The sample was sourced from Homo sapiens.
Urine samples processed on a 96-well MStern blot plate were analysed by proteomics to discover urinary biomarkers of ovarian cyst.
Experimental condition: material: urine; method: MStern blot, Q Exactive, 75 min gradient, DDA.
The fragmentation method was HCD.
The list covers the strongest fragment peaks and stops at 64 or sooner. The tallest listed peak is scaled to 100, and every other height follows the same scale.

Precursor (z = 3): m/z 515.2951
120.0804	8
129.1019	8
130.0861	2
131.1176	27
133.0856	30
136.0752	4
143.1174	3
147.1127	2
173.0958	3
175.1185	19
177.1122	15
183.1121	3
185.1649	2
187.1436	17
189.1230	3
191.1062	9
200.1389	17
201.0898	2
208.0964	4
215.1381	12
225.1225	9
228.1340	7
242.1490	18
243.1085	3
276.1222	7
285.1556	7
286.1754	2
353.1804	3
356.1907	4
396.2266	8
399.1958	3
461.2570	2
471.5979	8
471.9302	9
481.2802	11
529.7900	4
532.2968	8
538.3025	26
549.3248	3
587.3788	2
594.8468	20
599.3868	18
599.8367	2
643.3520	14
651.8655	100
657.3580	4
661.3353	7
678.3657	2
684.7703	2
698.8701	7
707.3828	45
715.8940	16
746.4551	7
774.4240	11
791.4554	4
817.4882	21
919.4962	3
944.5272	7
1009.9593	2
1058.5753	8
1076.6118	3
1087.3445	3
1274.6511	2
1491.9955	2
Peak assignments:
mz,ion
651.8655,y11^2+
707.3828,y12-NH3^2+
538.3025,y9^2+
594.8468,y10^2+
175.1185,y1
242.1490,b2
200.1389,int. NI-CO
715.8940,y12^2+
643.3520,y11-NH3^2+
774.4240,y6-NH3
481.2802,y8^2+
225.1225,b2-NH3
1058.5753,y9-NH3
396.2266,y6^2+
120.0804,imm. F
532.2968,y4-NH3
228.1340,int. NI
661.3353,y5-NH3
285.1556,int. ING
944.5272,y8-NH3
356.1907,b3
529.7900,y9-NH3^2+
791.4554,y6
549.3248,y4
399.1958,int. NING
243.1085,int. QN
678.3657,y5
461.2570,y3-NH3
What it could be:
1. LQNINGIIEAFRR | 0.99
PTMs: none
Chemical formula: C68H114N22O19
Calculated mass: 1542.8631 Da
Intensity explained: 60%
Organism: Homo sapiens